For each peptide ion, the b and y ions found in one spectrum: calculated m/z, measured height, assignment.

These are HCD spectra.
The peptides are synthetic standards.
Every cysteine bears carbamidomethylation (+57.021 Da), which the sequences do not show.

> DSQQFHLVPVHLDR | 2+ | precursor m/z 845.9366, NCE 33
175.119	24	y1
203.066	3	b2
290.146	4	y2
331.125	6	b3
403.230	5	y3
459.183	15	b4
540.289	10	y4
543.314	10	y9++
606.252	10	b5
616.849	3	y10++
639.357	2	y5
680.878	2	y11++
736.410	100	y6
743.311	26	b6
744.907	2	y12++
788.423	10	y13++
835.478	43	y7
856.395	25	b7
948.562	38	y8
955.463	22	b8
1085.621	35	y9
1151.584	3	b10
1232.690	15	y10
1288.643	1	b11
1360.748	3	y11
1516.754	3	b13

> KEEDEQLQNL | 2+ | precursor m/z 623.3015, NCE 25
132.102	9	y1
246.145	91	y2
258.145	2	b2
374.203	25	y3
380.161	10	b6++
387.187	10	b3
436.703	20	b7++
487.287	10	y4
500.733	19	b8++
502.214	11	b4
557.754	43	b9++
631.257	17	b5
759.316	67	b6
872.400	80	b7
1000.458	100	b8
1114.501	14	b9

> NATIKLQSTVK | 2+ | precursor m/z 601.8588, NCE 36
147.113	46	y1
186.087	58	b2
246.181	18	y2
287.135	27	b3
347.229	7	y3
400.219	3	b4
402.253	22	y7++
434.261	29	y4
458.795	8	y8++
509.319	18	y9++
528.314	2	b5
544.837	16	y10++
562.320	32	y5
641.398	9	b6
675.404	76	y6
769.457	5	b7
803.499	100	y7
916.583	51	y8
957.536	2	b9
1017.630	37	y9
1088.667	3	y10

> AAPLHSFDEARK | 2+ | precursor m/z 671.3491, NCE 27
143.081	2	b2
147.113	1	y1
240.134	6	b3
353.218	2	b4
374.251	3	y3
490.277	7	b5
495.244	20	y8++
503.294	6	y4
551.786	2	y9++
577.309	1	b6
598.296	5	b11++
600.312	100	y10++
618.321	3	y5
635.831	8	y11++
765.389	6	y6
839.405	4	b8
852.421	19	y7
968.447	2	b9
989.480	16	y8
1102.564	3	y9
1199.617	4	y10

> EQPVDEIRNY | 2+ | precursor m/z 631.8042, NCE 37
182.081	8	y1
258.108	14	b2
296.124	4	y2
452.225	12	y3
503.254	8	y8++
565.309	38	y4
694.352	41	y5
809.379	75	y6
908.447	40	y7
1005.500	100	y8

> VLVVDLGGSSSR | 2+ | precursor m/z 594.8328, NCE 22
175.119	2	y1
213.160	95	b2
262.151	3	y2
312.228	72	b3
349.183	6	y3
411.297	21	b4
436.215	7	y4
439.222	4	y9++
488.757	42	y10++
493.237	27	y5
526.324	19	b5
545.299	10	y11++
550.258	88	y6
639.408	24	b6
663.342	33	y7
696.429	9	b7
753.451	3	b8
778.369	90	y8
840.483	2	b9
877.437	100	y9
976.506	87	y10
1089.590	4	y11

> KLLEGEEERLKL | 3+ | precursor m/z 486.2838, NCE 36
132.102	26	y1
242.186	17	b2
260.197	17	y2
329.716	8	y5++
355.270	11	b3
373.281	4	y3
394.237	4	y6++
484.313	4	b4
487.269	17	y8++
529.382	15	y4
541.334	6	b5
542.785	36	b9++
551.791	30	y9++
599.327	8	b10++
608.333	32	y10++
658.425	30	y5
663.375	11	b11++
664.875	11	y11++
670.377	6	b6
787.467	36	y6
799.420	2	b7
916.510	15	y7
928.462	6	b8
973.531	100	y8
1084.563	32	b9
1102.574	79	y9
1197.647	9	b10
1215.658	13	y10

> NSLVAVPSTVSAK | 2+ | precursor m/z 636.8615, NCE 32
147.113	2	y1
202.082	23	b2
305.182	9	y3
315.166	57	b3
345.195	2	y7++
404.250	5	y4
414.235	11	b4
485.272	8	b5
505.298	3	y5
584.340	1	b6
592.330	3	y6
689.383	100	y7
788.451	25	y8
859.488	66	y9
958.557	40	y10
1071.641	6	y11

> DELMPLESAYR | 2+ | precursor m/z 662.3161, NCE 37
175.119	9	y1
245.077	100	b2
338.182	2	y2
358.161	22	b3
409.219	3	y3
418.219	5	y7++
496.251	14	y4
625.294	13	y5
738.378	9	y6
835.431	94	y7
966.471	14	y8
1079.555	4	y9

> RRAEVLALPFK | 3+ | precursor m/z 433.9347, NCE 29
147.113	17	y1
257.148	3	b4++
294.181	4	y2
363.224	4	b6++
391.234	10	y3
398.743	35	b7++
455.285	100	b8++
503.811	22	b9++
504.318	12	y4
575.355	2	y5
577.346	22	b10++
796.479	2	b7
909.563	3	b8

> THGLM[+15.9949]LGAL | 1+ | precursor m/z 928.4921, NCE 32
239.114	91	b2
296.135	92	b3
373.245	10	y4
409.219	94	b4
520.280	7	y5
556.255	100	b5
669.339	63	b6
690.385	6	y7
726.360	40	b7
797.397	57	b8
827.444	24	y8

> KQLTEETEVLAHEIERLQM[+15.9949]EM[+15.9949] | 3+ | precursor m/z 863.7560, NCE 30
166.053	89	y1
257.161	41	b2
295.096	24	y2
370.245	54	b3
442.131	39	y3
471.293	11	b4
480.238	11	b8++
529.772	17	b9++
570.190	11	y4
586.314	11	b10++
600.335	13	b5
674.305	72	y10++
683.274	9	y5
690.362	41	b12++
709.824	24	y11++
729.378	11	b6
754.883	70	b13++
766.366	17	y12++
811.425	17	b14++
815.900	15	y13++
830.425	13	b7
839.375	20	y6
875.947	15	b15++
880.421	7	y14++
930.945	20	y15++
953.997	26	b16++
959.468	50	b8
968.418	24	y7
995.466	20	y16++
1010.539	20	b17++
1058.536	52	b9
1059.988	22	y17++
1074.568	35	b18++
1081.502	48	y8
1110.512	65	y18++
1148.086	11	b19++
1167.054	100	y19++
1171.620	22	b10
1210.544	43	y9
1212.607	13	b20++
1231.083	35	y20++
1242.658	46	b11
1347.603	20	y10
1418.640	4	y11